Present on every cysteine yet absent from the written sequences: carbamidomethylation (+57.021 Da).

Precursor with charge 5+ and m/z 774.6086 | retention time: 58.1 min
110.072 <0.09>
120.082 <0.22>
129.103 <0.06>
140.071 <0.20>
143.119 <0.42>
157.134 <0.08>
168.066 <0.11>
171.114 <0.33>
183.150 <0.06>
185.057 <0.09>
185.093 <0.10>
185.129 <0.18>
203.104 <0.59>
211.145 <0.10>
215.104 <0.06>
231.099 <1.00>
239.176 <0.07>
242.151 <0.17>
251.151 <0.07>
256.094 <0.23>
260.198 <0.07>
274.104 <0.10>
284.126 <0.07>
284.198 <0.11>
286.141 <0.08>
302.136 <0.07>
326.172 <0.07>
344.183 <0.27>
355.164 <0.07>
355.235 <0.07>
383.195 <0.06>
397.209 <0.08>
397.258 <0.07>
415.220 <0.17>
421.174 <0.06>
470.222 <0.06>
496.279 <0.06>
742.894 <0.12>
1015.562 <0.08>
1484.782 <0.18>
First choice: TEIAVAVDSAFPLLHALADHDVVPEDKFQETLHLK [0.60] / something unlisted [0.40]
Observed mass: 3868.007 Da
Fragment assignments:
260.198 y2
397.258 y3
1015.562 y8
1484.782 y12
742.894 y12^2+
231.099 b2
344.183 b3
415.220 b4
129.103 y1-H2O
326.172 b3-H2O
397.209 b4-H2O
496.279 b5-H2O
203.104 a2
143.119 int. AV-CO
157.134 int. IA-CO
171.114 int. AV
183.150 int. PL-CO
185.129 int. IA
211.145 int. PL
215.104 int. VD
242.151 int. AVA
251.151 int. LH
256.094 int. DSA-H2O
274.104 int. DSA
284.126 int. VDS-H2O
284.198 int. IAV
286.141 int. AVD
302.136 int. VDS
355.235 int. IAVA
421.174 int. DSAF
110.072 H immonium
120.082 F immonium

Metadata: Source species: Homo sapiens. Proteins were subjected to digestion with trypsin. Precursor fragmentation: HCD.